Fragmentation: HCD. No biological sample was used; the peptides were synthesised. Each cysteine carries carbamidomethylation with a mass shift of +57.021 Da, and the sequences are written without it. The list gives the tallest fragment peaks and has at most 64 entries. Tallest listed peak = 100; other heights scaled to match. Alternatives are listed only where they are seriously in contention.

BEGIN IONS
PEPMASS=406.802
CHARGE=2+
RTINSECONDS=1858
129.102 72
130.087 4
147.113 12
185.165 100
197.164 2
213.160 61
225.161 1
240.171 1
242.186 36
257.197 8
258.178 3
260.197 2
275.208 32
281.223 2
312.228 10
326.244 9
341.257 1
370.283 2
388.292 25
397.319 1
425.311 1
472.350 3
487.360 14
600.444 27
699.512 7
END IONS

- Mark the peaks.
  147.113 -> y1 +K, 275.208 -> y2 +K, 388.292 -> y3 +L, 487.360 -> y4 +V, 600.444 -> y5 +L, 699.512 -> y6 +V, 213.160 -> b2 +LV, 326.244 -> b3 +L, 425.311 -> b4 +V, 129.102 -> y1-H2O, 130.087 -> y1-NH3, 257.197 -> y2-H2O, 258.178 -> y2-NH3, 370.283 -> y3-H2O, 185.165 -> a2, 397.319 -> a4, 242.186 -> internal LK, 312.228 -> internal VLV, 341.257 -> internal VLK

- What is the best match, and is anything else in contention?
  LVLVLKK (confidence 0.99)